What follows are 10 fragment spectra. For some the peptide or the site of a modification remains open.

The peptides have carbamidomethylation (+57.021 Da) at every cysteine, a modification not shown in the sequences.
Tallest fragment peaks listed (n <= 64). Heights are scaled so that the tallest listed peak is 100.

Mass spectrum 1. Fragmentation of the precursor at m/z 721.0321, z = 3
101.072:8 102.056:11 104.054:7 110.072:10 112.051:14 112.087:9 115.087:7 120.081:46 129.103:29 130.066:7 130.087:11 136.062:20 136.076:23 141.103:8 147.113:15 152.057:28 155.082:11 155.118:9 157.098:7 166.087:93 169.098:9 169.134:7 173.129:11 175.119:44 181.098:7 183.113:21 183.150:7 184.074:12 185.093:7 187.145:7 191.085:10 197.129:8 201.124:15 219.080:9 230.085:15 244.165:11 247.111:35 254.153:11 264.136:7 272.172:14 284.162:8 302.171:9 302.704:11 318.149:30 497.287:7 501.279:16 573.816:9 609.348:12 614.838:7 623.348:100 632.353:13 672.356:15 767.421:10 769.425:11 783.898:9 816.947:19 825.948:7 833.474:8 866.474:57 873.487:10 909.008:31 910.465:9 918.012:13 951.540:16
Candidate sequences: {"VM[Oxidation]ALNSIVRQS[Phospho]PPPITGER": "75%", "VM[Oxidation]ALNS[Phospho]IVRQSPPPITGER": "10%"}
Ion assignments for the leading candidate: Q immonium = 101.072, E immonium = 102.056, M immonium = 104.054, R-NH3 immonium = 112.087, y1+ = 175.119, y3++ = 181.098, b2-CH4SO+ = 183.113, b2+ = 247.111, b3+ = 318.149, y7+ = 769.425, y15-H3PO4++ = 816.947, y8+ = 866.474, y16-H3PO4++ = 873.487, y17-H3PO4++ = 909.008

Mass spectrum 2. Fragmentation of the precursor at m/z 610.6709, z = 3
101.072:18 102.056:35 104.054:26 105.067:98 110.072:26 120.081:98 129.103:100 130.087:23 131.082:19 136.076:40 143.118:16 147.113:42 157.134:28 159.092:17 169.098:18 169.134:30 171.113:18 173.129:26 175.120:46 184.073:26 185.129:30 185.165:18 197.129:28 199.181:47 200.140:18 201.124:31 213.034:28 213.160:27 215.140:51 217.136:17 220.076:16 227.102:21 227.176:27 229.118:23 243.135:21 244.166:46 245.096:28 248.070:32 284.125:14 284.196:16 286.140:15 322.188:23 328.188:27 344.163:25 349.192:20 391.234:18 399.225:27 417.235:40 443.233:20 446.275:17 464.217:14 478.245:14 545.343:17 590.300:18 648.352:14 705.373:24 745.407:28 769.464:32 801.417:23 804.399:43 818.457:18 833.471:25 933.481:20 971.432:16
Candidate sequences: {"LKEMGLEPVPM[Oxidation]VVFPK": "90%"}
Ion assignments: E immonium = 102.056, M immonium = 104.054, F immonium = 120.081, y1-H2O+ = 129.103, y1-NH3+ = 130.087, y1+ = 147.113, y2+ = 244.166, y3+ = 391.234, y7++ = 417.235, y7-CH4SO+ = 769.464, b7+ = 801.417, y7+ = 833.471

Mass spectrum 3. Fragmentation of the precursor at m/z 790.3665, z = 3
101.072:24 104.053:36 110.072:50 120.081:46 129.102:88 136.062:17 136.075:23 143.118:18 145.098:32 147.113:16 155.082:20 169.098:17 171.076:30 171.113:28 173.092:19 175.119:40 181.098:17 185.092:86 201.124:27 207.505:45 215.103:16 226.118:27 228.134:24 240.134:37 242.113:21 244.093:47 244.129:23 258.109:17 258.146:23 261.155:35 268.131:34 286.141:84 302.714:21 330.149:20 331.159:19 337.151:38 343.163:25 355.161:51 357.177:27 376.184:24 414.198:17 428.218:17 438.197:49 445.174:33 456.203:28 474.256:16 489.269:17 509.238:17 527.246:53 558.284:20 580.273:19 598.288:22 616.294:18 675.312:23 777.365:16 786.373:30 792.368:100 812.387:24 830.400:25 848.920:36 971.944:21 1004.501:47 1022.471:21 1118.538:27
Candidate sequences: {"[Acetyl]-AATSTAAVDQLAADLGNTS[Phospho]LDNK": "80%", "[Acetyl]-AATSTAAVDQLAADLGNT[Phospho]SLDNK": "10%"}
Ion assignments for the leading candidate: Q immonium = 101.072, y1-H2O+ = 129.102, y1+ = 147.113, b2+ = 185.092, y2-NH3+ = 244.129, int(AAD) = 258.109, a3+ = 258.146, y2+ = 261.155, b3-H2O+ = 268.131, b3+ = 286.141, int(VDQ) = 343.163, b4-H2O+ = 355.161, int(DQL) = 357.177, y3+ = 376.184, int(AVDQ) = 414.198, int(DQLA) = 428.218, b5-H2O+ = 456.203, y4+ = 489.269, b6-H2O+ = 527.246, y5-H3PO4+ = 558.284, b7-H2O+ = 598.288, b7+ = 616.294, b9-H2O+ = 812.387, b9+ = 830.400

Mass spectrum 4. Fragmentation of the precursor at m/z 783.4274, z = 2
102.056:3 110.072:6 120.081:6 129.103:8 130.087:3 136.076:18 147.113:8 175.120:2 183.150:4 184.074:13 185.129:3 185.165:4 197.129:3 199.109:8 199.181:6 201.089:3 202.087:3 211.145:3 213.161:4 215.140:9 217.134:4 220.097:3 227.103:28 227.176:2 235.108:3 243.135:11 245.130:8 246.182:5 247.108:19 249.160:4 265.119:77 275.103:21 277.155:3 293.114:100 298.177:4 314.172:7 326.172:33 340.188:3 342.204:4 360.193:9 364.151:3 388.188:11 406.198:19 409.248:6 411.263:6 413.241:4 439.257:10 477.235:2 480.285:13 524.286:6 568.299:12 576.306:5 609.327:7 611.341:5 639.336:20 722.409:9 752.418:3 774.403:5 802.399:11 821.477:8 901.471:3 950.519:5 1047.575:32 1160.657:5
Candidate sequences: {"EYILPEVLEAYVK": "99%"}
Ion assignments: a1+ = 102.056, y1-H2O+ = 129.103, y1-NH3+ = 130.087, Y immonium = 136.076, y1+ = 147.113, int(LP-CO) = 183.150, int(VL-CO) = 185.165, int(PE-CO) = 199.109, int(IL-CO) = 199.181, int(EA) = 201.089, int(LP) = 211.145, int(VL) = 213.161, int(LE-CO) = 215.140, int(PE) = 227.103, int(IL) = 227.176, int(AY) = 235.108, int(LE) = 243.135, y2+ = 246.182, int(YI-CO) = 249.160, a2+ = 265.119, b2-H2O+ = 275.103, int(YI) = 277.155, b2+ = 293.114, int(LEA) = 314.172, int(PEV) = 326.172, int(LPE) = 340.188, int(EVL) = 342.204, int(EAY) = 364.151, b3-H2O+ = 388.188, b3+ = 406.198, y3+ = 409.248, int(VLEA) = 413.241, int(LPEV) = 439.257, int(LEAY) = 477.235, y4+ = 480.285, y9++ = 524.286, int(PEVLE) = 568.299, y5+ = 609.327, int(PEVLEA) = 639.336, y6+ = 722.409, y7+ = 821.477, y8+ = 950.519, y9+ = 1047.575, y10+ = 1160.657

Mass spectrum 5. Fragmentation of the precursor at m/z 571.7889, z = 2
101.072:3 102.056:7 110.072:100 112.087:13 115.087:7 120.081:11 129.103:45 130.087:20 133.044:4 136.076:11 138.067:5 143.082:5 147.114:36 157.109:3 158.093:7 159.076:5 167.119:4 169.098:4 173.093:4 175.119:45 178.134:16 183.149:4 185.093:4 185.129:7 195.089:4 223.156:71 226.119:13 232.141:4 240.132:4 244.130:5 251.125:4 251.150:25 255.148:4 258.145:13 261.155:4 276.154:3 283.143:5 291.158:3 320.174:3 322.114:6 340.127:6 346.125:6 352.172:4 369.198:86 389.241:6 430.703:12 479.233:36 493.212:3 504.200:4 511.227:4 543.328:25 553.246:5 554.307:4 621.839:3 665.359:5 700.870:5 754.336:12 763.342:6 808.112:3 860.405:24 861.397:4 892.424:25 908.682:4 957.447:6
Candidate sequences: {"HISASEELEK": "90%"}
Ion assignments: E immonium = 102.056, H immonium = 110.072, y1-H2O+ = 129.103, y1-NH3+ = 130.087, y1+ = 147.114, a2+ = 223.156, b2+ = 251.150, y2-H2O+ = 258.145, y2+ = 276.154, b3-H2O+ = 320.174, int(SEE) = 346.125, y3+ = 389.241, b7+ = 754.336, y8+ = 892.424

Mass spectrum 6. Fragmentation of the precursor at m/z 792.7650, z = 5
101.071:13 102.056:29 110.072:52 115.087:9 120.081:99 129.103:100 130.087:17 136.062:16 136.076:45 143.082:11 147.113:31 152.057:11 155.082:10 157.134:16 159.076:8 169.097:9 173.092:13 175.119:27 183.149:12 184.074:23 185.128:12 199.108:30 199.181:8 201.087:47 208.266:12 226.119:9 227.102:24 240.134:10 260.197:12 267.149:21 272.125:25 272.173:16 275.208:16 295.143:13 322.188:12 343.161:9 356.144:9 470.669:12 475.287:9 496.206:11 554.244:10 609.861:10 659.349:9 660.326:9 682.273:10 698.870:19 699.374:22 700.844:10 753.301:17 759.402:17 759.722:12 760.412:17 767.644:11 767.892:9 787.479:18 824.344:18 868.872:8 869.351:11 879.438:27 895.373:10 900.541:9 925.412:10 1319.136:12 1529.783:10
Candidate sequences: {"EATT[Phospho]EGEAAAEAIPEEEEEKHVSYSEYLAQLAEKK": "35%", "EAT[Phospho]TEGEAAAEAIPEEEEEKHVSYSEYLAQLAEKK": "20%"}
Ion assignments for the leading candidate: Q immonium = 101.071, a1+ = 102.056, H immonium = 110.072, y1-H2O+ = 129.103, y1-NH3+ = 130.087, Y immonium = 136.076, y1+ = 147.113, a2+ = 173.092, b2+ = 201.087, int(EAA) = 272.125, y2+ = 275.208, int(EAAA) = 343.161, int(PEE) = 356.144, y4+ = 475.287, y22+++ = 879.438, y13+ = 1529.783

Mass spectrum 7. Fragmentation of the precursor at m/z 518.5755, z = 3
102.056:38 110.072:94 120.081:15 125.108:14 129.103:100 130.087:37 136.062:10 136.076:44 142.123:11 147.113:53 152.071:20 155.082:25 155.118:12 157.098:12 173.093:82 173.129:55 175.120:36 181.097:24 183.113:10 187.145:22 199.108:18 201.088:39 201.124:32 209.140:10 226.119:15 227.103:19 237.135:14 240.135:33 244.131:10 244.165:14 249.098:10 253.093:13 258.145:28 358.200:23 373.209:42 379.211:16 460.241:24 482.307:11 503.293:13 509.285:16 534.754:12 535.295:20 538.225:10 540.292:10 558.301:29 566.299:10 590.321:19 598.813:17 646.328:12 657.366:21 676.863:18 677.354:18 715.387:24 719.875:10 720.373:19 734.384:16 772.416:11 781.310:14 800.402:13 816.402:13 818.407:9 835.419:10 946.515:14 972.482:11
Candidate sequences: {"AELGDHDENISPEK": "90%"}
Ion assignments: E immonium = 102.056, H immonium = 110.072, y1-H2O+ = 129.103, y1-NH3+ = 130.087, y1+ = 147.113, a2+ = 173.093, b2+ = 201.088, y2-H2O+ = 258.145, y3+ = 373.209, y4+ = 460.241, y9++ = 534.754, y7+ = 816.402

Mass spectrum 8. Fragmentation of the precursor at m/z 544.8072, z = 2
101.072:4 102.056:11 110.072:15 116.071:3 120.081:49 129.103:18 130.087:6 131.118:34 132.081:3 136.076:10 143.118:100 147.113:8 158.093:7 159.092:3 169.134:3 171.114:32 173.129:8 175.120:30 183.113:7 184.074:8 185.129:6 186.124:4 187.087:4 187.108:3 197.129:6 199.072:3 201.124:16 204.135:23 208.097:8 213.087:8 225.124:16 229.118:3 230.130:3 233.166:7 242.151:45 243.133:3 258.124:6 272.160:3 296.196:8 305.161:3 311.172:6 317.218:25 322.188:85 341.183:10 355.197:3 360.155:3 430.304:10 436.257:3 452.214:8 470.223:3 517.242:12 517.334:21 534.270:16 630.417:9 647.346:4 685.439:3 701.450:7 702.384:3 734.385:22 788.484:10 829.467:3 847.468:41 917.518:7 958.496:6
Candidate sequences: {"LQLSLPDFR": "99%"}
Ion assignments: Q immonium = 101.072, F immonium = 120.081, y1-NH3+ = 158.093, y1+ = 175.120, b2-NH3+ = 225.124, b2+ = 242.151, y2-NH3+ = 305.161, y2+ = 322.188, int(PDF) = 360.155, y4-NH3+ = 517.242, y4+ = 534.270, y5+ = 647.346, y6+ = 734.385, y7-H2O+ = 829.467, y7+ = 847.468, y8-NH3+ = 958.496

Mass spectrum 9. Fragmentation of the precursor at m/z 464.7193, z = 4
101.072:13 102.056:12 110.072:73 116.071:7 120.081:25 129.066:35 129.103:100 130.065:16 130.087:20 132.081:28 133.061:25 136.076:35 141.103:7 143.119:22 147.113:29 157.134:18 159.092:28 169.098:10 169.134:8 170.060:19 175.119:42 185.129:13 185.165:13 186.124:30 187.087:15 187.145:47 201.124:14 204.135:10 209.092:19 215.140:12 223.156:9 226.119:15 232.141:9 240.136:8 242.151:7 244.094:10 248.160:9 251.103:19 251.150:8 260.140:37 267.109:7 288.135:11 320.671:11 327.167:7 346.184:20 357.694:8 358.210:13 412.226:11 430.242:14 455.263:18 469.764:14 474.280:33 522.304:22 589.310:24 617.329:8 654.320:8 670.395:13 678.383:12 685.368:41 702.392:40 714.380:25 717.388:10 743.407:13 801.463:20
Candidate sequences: {"TWDQEEEHVLDKNGR": "99%"}
Ion assignments: Q immonium = 101.072, E immonium = 102.056, H immonium = 110.072, W immonium = 159.092, y1+ = 175.119, y2+ = 232.141, a2+ = 260.140, b2+ = 288.135, y3+ = 346.184, y8++ = 469.764, y4+ = 474.280, y5+ = 589.310, y11-H2O++ = 654.320, y6-NH3+ = 685.368, y6+ = 702.392, y7+ = 801.463

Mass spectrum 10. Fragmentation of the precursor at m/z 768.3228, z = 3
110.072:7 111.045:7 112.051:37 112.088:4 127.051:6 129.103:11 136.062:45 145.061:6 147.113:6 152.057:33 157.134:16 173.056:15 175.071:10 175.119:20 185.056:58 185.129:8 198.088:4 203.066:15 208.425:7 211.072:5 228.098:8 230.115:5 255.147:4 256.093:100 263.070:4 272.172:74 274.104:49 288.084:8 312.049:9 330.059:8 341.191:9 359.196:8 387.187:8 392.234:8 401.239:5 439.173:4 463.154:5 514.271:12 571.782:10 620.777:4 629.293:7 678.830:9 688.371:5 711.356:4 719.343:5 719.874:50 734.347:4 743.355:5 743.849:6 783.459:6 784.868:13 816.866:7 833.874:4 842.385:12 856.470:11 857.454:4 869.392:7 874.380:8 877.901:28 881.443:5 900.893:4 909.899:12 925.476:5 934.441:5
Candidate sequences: {"DSAIADM[Oxidation]EVDDEDGTRKS[Phospho]PR": "98%"}
Ion assignments: R-NH3 immonium = 112.088, int(DG-CO) = 145.061, int(AI-CO) = 157.134, int(DG) = 173.056, a2+ = 175.071, y1+ = 175.119, b2-H2O+ = 185.056, int(AI) = 185.129, b2+ = 203.066, y2-NH3+ = 255.147, b3-H2O+ = 256.093, int(DM[Oxidation]) = 263.070, y2+ = 272.172, b3+ = 274.104, y3-H3PO4+ = 341.191, a4+ = 359.196, b4+ = 387.187, y7-H3PO4++ = 392.234, y3+ = 439.173, y9-H3PO4++ = 514.271, y10-H3PO4++ = 571.782, y10++ = 620.777, y11-H3PO4++ = 629.293, y12-H3PO4++ = 678.830, y13-H3PO4++ = 743.355, y7-H3PO4+ = 783.459, y14-H3PO4++ = 816.866, y15-H3PO4++ = 874.380, y7+ = 881.443, y16-H3PO4++ = 909.899

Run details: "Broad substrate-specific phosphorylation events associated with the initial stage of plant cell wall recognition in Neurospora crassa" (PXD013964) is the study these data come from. The biological source of the sample is Neurospora crassa. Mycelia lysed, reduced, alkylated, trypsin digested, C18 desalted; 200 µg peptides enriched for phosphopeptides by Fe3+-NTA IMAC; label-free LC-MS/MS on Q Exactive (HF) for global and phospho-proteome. enzyme=trypsin.